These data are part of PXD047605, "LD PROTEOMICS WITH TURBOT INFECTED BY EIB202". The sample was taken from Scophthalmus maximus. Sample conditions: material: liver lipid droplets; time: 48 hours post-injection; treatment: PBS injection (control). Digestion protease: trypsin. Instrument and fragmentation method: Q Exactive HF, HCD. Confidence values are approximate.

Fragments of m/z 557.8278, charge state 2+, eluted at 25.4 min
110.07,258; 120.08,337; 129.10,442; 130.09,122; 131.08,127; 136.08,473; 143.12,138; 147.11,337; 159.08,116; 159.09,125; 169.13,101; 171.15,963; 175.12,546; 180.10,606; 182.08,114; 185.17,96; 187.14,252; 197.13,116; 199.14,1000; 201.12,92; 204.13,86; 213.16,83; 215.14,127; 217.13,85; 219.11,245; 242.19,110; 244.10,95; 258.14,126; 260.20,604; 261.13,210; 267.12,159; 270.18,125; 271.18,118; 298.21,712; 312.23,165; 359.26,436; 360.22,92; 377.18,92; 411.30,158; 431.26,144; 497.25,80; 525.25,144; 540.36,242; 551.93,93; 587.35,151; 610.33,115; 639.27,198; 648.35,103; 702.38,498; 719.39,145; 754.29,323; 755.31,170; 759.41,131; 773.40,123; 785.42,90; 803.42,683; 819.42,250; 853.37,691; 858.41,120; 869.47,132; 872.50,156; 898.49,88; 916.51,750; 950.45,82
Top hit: VVLTN[Deamidated]GVAGVGK
Posterior probability: 99%
Other contenders: none
PTMs: deamidation on N5
Mass error: +1.5 ppm
Backbone bonds with an ion: 8 of 11
Neutral mass: 1113.641 Da
Order not shown by the fragments: G6-V7, G9-V10
Peak identities: 199.14 is b2, 171.15 is a2, 916.51 is y10, 803.42 is y9, 702.38 is y8, 129.10 is y1-18, 147.11 is y1, 312.23 is b3, 587.35 is y7, 431.26 is y5, 130.09 is y1-17, 360.22 is y4, 785.42 is y9-18, 898.49 is y10-18, 204.13 is y2